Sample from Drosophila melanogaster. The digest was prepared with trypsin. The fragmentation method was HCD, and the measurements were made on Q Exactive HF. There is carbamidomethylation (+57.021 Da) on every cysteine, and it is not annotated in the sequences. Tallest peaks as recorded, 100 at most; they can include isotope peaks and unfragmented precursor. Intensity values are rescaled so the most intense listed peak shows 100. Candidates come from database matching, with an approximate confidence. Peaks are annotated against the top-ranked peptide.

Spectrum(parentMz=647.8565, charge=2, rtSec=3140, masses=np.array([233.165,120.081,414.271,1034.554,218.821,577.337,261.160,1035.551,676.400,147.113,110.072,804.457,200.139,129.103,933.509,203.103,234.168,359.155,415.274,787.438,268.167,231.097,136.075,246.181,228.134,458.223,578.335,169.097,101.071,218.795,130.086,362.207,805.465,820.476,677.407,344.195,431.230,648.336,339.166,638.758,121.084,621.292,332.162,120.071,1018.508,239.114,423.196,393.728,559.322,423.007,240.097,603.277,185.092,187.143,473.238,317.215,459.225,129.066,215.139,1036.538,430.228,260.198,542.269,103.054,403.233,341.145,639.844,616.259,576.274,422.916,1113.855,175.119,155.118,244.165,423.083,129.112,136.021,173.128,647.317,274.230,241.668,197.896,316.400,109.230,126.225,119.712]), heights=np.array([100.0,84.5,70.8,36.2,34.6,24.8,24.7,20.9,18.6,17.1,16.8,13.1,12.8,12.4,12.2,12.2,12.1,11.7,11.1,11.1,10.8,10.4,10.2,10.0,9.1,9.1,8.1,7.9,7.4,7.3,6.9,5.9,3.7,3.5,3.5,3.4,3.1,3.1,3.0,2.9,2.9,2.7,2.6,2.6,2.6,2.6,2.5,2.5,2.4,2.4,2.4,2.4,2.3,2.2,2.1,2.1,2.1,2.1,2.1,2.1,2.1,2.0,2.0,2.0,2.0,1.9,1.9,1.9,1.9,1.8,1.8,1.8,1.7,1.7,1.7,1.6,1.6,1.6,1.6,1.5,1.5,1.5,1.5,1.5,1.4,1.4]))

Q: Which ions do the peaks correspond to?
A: 233.165: a2, 120.081: F immonium, 414.271: y4, 1034.554: y9, 577.337: y5, 261.160: b2, 1035.551: y9 iso1, 676.400: y6, 147.113: y1, 804.457: y7, 200.139: QV-28 internal, 129.103: y1-18, 933.509: y8, 203.103: TE-28 internal, 234.168: a2 iso1, 359.155: TEQ internal, 415.274: y4 iso1, 787.438: y7-17, 268.167: PAV internal, 231.097: TE internal, 136.075: Y immonium, 246.181: y2, 228.134: QV internal, 458.223: TEQV internal, 578.335: y5 iso1, 169.097: PA internal, 101.071: Q immonium, 130.086: y1-17, 362.207: b3, 805.465: y7 iso1, 677.407: y6 iso1, 344.195: b3-18, 431.230: VYPA internal, 121.084: F immonium iso1, 332.162: YPA internal, 187.143: IT-28 internal, 473.238: b4-18, 317.215: y3, 459.225: TEQV internal iso1, 215.139: IT internal, 341.145: TEQ-18 internal

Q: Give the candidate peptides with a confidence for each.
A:
- FITEQVYPAVK: 99%

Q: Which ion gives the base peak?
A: Peak m/z 233.165 -> a2: the first 2 residues (FI), charge 1+, minus CO.

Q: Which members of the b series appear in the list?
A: b2 and b3.

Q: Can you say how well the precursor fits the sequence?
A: m/z calculated: 647.8557. Resulting error: +1.2 ppm.

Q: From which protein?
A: GILT-like protein 1 (GILT1, Q95RA9), residues 41 to 51.